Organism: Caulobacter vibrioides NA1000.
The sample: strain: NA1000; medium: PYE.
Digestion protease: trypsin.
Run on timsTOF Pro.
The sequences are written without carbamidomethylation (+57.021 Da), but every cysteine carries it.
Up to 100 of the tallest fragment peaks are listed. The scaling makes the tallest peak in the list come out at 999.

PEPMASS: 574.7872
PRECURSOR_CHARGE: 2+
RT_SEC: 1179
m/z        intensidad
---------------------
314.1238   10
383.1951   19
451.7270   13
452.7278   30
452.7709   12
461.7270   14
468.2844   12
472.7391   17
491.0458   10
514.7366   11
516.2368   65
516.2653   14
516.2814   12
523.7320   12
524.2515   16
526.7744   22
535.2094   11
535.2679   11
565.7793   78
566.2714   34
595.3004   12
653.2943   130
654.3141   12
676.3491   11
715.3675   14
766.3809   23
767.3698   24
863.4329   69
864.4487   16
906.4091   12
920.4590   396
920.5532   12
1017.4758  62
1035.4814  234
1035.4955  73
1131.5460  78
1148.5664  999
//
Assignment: IDGPLHDRPE 0.99
Share of listed intensity explained: 83%
Bonds covered: 7 of 9
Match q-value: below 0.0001
Neutral mass: 1147.560 Da
Order taken from the database: D7-R8, P9-E10
Peak labels:
  383.1951 b4
  451.7270 y8-H2O++
  452.7278 b8++
  516.2368 y4
  565.7793 precursor-H2O++
  566.2714 precursor-NH3++
  653.2943 y5
  766.3809 y6
  863.4329 y7
  920.4590 y8
  1017.4758 y9-H2O
  1035.4814 y9
  1148.5664 precursor